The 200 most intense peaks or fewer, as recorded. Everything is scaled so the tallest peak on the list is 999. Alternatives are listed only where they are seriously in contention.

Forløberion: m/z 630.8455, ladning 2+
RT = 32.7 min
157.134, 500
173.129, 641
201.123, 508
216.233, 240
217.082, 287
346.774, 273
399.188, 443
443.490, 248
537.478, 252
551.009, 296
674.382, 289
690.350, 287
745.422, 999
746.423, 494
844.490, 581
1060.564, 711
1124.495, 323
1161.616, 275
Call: VTSEVAASLQQK (0.90)
Modified residues: none
Formula: C53H93N15O20
Monoisotopic mass: 1259.6721 Da
Error: +3.4 ppm
Intensity explained: 68%
Bonds covered: 5 of 11
Source protein: G patch domain-containing protein 2-like (GPATCH2L, Q9NWQ4)
Taxon: Homo sapiens
Residues the ladder does not order: S3-E4, A7-K12
Annotated peaks:
- 674.382: y6
- 745.422: y7
- 844.490: y8
- 1060.564: y10
- 1161.616: y11
- 201.123: b2
- 399.188: b4-H2O
- 173.129: a2
- 217.082: internal-SE
- 746.423: y7 isotope

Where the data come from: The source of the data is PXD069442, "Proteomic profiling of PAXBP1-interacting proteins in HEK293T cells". The sample was taken from Homo sapiens. Recorded for this sample: strain: HEK293T; material: cells; extract: in-gel tryptic digest of gel slices. Protein digestion was performed with trypsin. MS instrument: Orbitrap Fusion | fragmentation: HCD.